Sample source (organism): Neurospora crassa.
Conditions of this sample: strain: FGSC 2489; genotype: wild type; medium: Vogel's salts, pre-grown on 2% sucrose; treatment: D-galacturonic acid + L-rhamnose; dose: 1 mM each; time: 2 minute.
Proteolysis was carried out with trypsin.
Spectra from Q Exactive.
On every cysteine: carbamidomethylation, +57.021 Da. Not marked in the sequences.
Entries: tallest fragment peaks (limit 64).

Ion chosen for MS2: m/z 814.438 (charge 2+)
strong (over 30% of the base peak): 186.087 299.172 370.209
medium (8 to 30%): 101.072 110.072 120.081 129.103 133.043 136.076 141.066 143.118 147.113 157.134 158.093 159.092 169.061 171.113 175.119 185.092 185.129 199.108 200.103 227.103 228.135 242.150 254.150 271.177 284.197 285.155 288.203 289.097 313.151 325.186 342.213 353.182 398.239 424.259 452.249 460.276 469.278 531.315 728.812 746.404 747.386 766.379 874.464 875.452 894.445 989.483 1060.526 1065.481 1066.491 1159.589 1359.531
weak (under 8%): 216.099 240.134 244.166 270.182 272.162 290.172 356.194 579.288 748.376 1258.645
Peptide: ANIAVVADGASQAGLE(me)K - 90%
Elemental formula: C69H118N20O25
Calculated mass: 1626.8577 Da
Share of listed intensity explained: 65%
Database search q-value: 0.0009
Species: Neurospora crassa
Annotation:
b_2: 186.087
b_3: 299.172
b_4: 370.209
y_12: 1159.589
y_11: 1060.526
int QA: 200.103
y_5: 531.315
y_9: 874.464
y_4: 460.276
y_10: 989.483
b_5-NH3: 452.249
b_5: 469.278
b_4-NH3: 353.182
immonium Q: 101.072
int IA: 185.129
y_7: 746.404
int AGL: 242.150
int AV-CO: 143.118
a_3: 271.177
b_2-NH3: 169.061
int AV: 171.113
y_1: 147.113
int NI: 228.135
y_1-H2O: 129.103
a_2: 158.093
a_4: 342.213
int IA-CO: 157.134
int NIAV: 398.239
int IAV: 284.197
y_2-H2O: 272.162
int SQ: 216.099
int AVV: 270.182
y_2: 290.172